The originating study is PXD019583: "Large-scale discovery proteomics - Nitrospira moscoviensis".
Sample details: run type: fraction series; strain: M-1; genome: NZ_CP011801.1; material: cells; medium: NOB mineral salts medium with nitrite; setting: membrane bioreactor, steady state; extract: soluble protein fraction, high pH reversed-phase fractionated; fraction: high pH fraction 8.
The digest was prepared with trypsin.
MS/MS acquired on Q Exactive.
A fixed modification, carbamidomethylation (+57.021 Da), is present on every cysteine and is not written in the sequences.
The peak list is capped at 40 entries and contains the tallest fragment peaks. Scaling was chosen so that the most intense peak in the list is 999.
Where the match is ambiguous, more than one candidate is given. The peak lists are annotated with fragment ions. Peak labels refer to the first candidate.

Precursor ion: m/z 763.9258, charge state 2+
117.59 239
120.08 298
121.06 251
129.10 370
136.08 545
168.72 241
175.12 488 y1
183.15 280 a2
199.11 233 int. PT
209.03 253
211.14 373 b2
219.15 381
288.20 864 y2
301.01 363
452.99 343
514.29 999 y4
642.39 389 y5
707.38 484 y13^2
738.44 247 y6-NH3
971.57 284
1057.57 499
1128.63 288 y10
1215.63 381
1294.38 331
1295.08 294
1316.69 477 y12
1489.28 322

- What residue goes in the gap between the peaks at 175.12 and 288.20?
  That is a gap of 113.08, so it matches leucine or isoleucine (L/I) (residue mass 113.08).

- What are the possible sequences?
  LPTSASNTIKPEIR (0.99)

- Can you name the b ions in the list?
  b2.

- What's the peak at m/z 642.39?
  The peak at m/z 642.39 comes from y5, that is, the last 5 residues (KPEIR), charge 1+.

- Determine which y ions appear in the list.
  y1, y2, y4, y5, y10, y12 and y13.

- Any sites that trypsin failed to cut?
  No missed sites.